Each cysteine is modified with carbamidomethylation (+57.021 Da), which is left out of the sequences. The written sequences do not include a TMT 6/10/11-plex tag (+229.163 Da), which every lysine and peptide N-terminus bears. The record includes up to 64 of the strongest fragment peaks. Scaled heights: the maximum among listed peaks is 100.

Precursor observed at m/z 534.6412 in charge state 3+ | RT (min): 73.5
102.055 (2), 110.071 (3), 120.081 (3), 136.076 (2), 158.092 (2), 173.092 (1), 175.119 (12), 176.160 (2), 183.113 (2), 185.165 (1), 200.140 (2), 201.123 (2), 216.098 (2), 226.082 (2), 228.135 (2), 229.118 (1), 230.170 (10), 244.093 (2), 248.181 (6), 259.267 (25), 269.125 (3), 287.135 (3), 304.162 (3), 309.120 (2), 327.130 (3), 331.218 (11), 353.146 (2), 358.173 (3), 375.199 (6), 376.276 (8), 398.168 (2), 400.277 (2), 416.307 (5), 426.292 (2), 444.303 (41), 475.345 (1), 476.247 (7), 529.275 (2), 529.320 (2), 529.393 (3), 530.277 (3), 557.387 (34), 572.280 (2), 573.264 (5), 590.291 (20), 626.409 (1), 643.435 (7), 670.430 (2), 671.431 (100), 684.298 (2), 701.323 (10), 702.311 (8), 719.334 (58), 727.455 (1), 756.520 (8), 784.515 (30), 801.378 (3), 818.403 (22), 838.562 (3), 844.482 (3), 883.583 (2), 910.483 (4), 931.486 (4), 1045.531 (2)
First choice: TIINLVENTAER [99%]
Modifications: only the fixed ones; Precursor mass error: +1.9 ppm; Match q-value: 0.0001; Source protein: Uncharacterized HTH-type transcriptional regulator YvdT (yvdT, O07001); Location: 154-165; Species: Bacillus subtilis; Residues whose order the peaks leave open: none
Marked peaks: 671.43: b4, 719.33: y6, 444.30: b2, 557.39: b3, 784.52: b5, 818.40: y7, 590.29: y5, 175.12: y1, 331.22: b1, 230.17: whole tag, 701.32: y6-H2O, 702.31: y6-NH3, 756.52: a5, 643.44: a4, 476.25: y4, 375.20: y3, 573.26: y5-NH3, 416.31: a2, 931.49: y8, 287.14: y2-NH3, 304.16: y2, 529.39: a3, 801.38: y7-NH3, 358.17: y3-NH3, 883.58: b6, 228.14: internal IN, 158.09: y1-NH3, 1045.53: y9, 200.14: internal IN-CO, 426.29: b2-H2O, 102.06: imm E, 201.12: internal VE-CO, 226.08: internal EN-H2O, 216.10: internal NT, 244.09: internal EN, 572.28: y5-H2O, 229.12: internal VE, 173.09: internal TA

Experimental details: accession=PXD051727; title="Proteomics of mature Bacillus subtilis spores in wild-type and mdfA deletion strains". Derived from Bacillus subtilis PY79. Sample details: strain: PY79; material: mature spores; extract: high pH reversed-phase peptide fraction; fraction: 4. Proteins were subjected to digestion with trypsin. The instrument used was Orbitrap Fusion.